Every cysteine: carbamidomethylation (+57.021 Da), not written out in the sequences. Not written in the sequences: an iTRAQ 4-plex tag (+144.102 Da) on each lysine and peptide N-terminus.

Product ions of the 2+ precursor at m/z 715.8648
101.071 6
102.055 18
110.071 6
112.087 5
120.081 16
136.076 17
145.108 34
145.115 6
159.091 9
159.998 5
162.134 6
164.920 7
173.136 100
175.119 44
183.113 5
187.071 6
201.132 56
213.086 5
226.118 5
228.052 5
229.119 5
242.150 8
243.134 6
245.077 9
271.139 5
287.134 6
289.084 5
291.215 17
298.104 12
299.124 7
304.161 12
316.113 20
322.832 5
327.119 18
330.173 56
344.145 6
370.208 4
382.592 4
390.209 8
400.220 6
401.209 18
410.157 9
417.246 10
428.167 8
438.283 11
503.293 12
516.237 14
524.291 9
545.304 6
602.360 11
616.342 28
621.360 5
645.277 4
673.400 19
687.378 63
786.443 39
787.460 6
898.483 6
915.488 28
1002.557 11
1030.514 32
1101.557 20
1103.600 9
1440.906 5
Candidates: {"RRN(deam)DLDDPER": "likely", "R(cit)RNDLDDPER": "unlikely"}
Marked peaks under the best match: 687.38 = b4, 175.12 = y1, 145.11 = tag ion, 1030.51 = b7, 915.49 = b6, 102.06 = Imm-E, 401.21 = y3, 516.24 = y4, 304.16 = y2, 344.15 = N(deam)DL internal, 287.13 = y2-NH3, 112.09 = Imm-R-NH3

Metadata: The sample was taken from Mus musculus. Sample conditions: material: sperm; itraq mix: Cmtm4 knockout and wild type. Digested with trypsin. The peptides were measured on Q Exactive.